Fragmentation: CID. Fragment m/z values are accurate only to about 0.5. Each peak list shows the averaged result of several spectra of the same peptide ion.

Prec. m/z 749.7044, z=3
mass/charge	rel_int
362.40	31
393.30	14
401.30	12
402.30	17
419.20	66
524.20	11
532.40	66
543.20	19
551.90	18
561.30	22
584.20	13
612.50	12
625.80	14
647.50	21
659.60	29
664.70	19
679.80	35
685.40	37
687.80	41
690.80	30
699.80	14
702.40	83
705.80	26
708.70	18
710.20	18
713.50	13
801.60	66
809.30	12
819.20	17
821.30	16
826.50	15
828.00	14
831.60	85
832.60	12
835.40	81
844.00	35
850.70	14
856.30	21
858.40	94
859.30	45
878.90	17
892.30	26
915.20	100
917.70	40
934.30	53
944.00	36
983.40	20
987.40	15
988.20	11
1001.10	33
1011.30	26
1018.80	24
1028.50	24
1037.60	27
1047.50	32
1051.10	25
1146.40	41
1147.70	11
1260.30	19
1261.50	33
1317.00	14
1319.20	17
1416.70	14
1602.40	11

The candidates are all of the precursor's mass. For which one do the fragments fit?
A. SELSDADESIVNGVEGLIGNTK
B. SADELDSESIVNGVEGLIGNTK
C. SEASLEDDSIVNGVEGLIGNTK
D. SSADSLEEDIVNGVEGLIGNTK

Answer: D

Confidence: near certain
Ion assignments: y3 +NTK at 362.40, y4 +G at 419.20, y5 +I at 532.40, y7 +GL at 702.40, y8 +E at 831.60, y10 +GV at 987.40, y16^2+ at 844.00, b6 at 561.30, b8 +EE at 819.20, b9 +D at 934.30, b10 +I at 1047.50, b11 +V at 1146.40, b13^2+ +NG at 659.60, b14 +V at 1416.70, b14^2+ at 708.70, b17^2+ +EGL at 858.40, b18^2+ +I at 915.20, b21^2+ +GNT at 1051.10, y4-NH3 at 402.30, b6-H2O at 543.20, b14-H2O^2+ at 699.80, y8 isotope at 832.60